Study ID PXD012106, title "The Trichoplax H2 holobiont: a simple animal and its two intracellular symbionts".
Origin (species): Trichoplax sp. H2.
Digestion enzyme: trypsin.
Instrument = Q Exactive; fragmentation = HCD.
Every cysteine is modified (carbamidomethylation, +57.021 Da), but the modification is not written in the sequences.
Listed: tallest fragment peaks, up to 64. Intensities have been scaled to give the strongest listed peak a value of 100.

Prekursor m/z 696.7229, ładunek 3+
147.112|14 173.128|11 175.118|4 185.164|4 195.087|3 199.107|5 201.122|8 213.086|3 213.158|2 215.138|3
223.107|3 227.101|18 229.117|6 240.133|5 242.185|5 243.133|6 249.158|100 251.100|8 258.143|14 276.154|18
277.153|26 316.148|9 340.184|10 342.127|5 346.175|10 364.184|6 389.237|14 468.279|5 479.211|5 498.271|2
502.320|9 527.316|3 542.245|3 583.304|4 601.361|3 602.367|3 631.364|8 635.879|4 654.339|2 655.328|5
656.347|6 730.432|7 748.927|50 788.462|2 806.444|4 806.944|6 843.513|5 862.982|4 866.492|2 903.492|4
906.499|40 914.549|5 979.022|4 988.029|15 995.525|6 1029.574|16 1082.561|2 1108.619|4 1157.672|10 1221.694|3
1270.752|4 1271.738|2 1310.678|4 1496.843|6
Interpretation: IYSLDPELKDALVEIIEK
Posterior probability: 0.99
PTMs: none; Chemical formula: C96H158N20O31; Calculated monoisotopic mass: 2087.1402 Da; Share of listed intensity explained: 88%; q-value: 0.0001; Protein match: AP-3 complex subunit beta (TRIADDRAFT_30877, B3S805); Location: 150-167; Observed mass: 2087.147 Da; Order not shown by the fragments: P6-E7
Peak assignments: a2+ (249.16), y13++ (748.93), y16++ (906.50), b2+ (277.15), y2+ (276.15), int. PE (227.10), y9+ (1029.57), y17++ (988.03), y2-H2O+ (258.14), y1+ (147.11), y3+ (389.24), int. SL-CO (173.13), y10+ (1157.67), int. PEL (340.18), b3-H2O+ (346.18), y4+ (502.32), int. SLD (316.15), y5+ (631.36), int. YS (251.10), int. SL (201.12), y6+ (730.43), y14++ isotope (806.94), y13+ (1496.84), b3+ (364.18), int. LD (229.12), int. EL (243.13), y7+ (843.51), y8+ (914.55), int. LK (242.19), int. YSLD (479.21), int. PELK (468.28), int. PE-CO (199.11), int. DPE (342.13), y17-H2O++ (979.02), y14++ (806.44), y11+ (1270.75), y11++ (635.88), y15++ (862.98), int. PELKD (583.30), int. LV-CO (185.16), int. DP (213.09), int. EL-CO (215.14), int. YS-CO (223.11), int. LV (213.16), int. PELKDA (654.34)